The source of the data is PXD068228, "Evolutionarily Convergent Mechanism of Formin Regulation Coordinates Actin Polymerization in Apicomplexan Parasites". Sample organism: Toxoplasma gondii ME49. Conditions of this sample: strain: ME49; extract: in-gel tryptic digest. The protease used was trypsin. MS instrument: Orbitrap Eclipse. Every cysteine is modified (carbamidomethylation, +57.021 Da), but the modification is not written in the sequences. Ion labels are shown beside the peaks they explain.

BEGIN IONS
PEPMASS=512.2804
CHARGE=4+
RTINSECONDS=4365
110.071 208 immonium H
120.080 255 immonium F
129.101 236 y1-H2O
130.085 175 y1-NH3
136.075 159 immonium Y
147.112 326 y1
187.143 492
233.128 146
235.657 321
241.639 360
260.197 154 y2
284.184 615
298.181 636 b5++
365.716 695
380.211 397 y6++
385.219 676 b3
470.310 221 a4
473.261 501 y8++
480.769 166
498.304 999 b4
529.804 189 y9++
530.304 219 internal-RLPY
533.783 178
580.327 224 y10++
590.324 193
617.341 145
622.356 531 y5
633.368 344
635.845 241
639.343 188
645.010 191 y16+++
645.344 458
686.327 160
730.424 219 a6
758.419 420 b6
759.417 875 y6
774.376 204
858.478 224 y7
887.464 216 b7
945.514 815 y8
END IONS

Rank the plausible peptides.
LDRLPYETISVHSQFLK [very strong, 99%]

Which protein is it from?
Uncharacterized protein (TGME49_314080, A0A125YNQ9), residues 160 to 176.

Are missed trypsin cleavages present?
After R3; 1 in total.

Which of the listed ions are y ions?
y1, y2, y5, y6, y7, y8, y9, y10 and y16.